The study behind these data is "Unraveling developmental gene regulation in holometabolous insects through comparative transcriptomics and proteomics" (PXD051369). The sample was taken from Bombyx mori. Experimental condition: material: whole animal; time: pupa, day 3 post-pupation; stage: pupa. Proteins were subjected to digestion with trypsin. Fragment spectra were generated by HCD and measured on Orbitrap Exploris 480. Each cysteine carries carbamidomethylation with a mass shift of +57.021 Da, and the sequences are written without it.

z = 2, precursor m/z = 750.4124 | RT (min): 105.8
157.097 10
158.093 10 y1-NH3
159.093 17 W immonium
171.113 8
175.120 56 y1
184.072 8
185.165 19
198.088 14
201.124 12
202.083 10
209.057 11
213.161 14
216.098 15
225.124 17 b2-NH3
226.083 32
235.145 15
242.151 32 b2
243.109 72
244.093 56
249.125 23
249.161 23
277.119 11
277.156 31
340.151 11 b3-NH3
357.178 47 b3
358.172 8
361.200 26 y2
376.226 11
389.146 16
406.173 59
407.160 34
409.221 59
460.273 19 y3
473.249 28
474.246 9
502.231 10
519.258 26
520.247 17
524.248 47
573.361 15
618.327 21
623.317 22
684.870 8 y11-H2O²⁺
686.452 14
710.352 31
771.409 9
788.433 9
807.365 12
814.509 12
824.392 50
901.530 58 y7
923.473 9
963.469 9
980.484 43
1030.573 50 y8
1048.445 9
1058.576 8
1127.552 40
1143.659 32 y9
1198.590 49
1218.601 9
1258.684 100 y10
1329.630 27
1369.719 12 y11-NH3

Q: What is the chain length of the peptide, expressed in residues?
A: Peptide length = 12 residues.

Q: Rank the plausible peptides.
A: IQDLESQLLVWR 99%

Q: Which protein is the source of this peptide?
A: Nesprin-1 (A0A8R2LZE5), residues 2323 to 2334; number of other genes with the same peptide: 8.

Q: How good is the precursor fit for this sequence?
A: Calc. m/z 750.4145, error -2.8 ppm.